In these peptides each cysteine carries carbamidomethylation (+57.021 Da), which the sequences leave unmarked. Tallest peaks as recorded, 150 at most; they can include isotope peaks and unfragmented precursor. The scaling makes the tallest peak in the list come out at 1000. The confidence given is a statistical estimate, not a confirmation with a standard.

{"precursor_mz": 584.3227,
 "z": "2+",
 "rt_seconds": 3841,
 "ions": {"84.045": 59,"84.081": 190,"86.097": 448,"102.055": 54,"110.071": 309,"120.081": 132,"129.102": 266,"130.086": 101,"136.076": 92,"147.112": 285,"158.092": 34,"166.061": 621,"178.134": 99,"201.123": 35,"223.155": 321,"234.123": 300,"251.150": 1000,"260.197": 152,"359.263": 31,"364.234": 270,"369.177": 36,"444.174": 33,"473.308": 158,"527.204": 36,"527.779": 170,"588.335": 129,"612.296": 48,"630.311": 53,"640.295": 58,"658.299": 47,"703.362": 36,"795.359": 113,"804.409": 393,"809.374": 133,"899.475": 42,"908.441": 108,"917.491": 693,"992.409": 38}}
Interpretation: IHLTDDGGVIK - 99%
Mods: none
Elemental formula: C51H86N14O17
Precursor mass error: +1.1 ppm
Bond coverage: 9 of 10
Protein: peptidylprolyl isomerase (PBANKA_1460400, A0A509AW13)
Residues: 13-23
Organism: Plasmodium berghei
Precursor neutral mass: 1166.631 Da
Annotation: 84.081 is K-NH3 immonium; 86.097 is L/I immonium; 110.071 is H immonium; 129.102 is y1-H2O+; 130.086 is y1-NH3+; 147.112 is y1+; 223.155 is a2+; 251.150 is b2+; 260.197 is y2+; 359.263 is y3+; 364.234 is b3+; 473.308 is y5+; 527.779 is y10++; 588.335 is y6+; 703.362 is y7+; 804.409 is y8+; 809.374 is b8+; 899.475 is y9-H2O+; 908.441 is b9+; 917.491 is y9+

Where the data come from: The proteins were cleaved with trypsin. The instrument in this experiment was Q Exactive Plus.